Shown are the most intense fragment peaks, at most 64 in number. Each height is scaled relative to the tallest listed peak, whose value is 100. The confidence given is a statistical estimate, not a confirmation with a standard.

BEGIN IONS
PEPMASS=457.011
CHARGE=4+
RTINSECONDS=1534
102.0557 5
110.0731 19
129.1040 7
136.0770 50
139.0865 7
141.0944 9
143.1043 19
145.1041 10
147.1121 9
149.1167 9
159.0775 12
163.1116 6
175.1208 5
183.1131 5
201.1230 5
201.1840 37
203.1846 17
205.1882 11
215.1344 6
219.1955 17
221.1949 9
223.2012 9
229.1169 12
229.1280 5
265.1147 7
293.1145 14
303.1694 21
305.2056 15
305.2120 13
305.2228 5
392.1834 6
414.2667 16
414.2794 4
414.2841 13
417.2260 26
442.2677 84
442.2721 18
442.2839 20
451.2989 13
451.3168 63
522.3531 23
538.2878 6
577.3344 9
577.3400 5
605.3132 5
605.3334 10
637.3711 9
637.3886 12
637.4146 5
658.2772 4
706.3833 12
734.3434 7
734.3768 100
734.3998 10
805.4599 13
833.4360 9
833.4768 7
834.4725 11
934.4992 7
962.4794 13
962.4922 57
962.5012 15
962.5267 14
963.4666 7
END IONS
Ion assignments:
* 102.0557 = Imm-E
* 110.0731 = Imm-H
* 136.0770 = Imm-Y
* 201.1230 = int. EV-CO
* 229.1169 = int. EV
* 293.1145 = int. YE
* 303.1694 = b2 2+
* 305.2120 = whole tag
* 392.1834 = int. YEV
* 414.2794 = a1
* 417.2260 = b4 2+
* 442.2721 = b1
* 451.3168 = y1
* 522.3531 = y2
* 538.2878 = b6 2+
* 577.3400 = a2
* 605.3334 = b2
* 637.3886 = y3
* 706.3833 = a3
* 734.3768 = b3
* 833.4360 = b4
* 962.4922 = b5
Top candidate: [iTRAQ8plex]-HYEVEILDAK[iTRAQ8plex] (prob. 0.99)
Molecular formula: C69[13C]14H133N19[15N]2O24; Monoisotopic mass: 1824.0243 Da; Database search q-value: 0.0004; Precursor neutral mass: 1824.015 Da; Order not fixed by the main ion series: none

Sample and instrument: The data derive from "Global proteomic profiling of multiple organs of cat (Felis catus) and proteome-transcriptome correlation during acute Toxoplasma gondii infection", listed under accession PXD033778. Source organism: Felis catus. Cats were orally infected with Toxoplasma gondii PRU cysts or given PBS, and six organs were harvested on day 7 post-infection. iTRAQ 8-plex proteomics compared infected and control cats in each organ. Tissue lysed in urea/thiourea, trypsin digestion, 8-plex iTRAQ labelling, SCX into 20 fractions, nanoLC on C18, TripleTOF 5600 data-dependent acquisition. Conditions of this sample: time: 7 days post-infection. For digestion, trypsin was used. Recorded on TripleTOF 5600.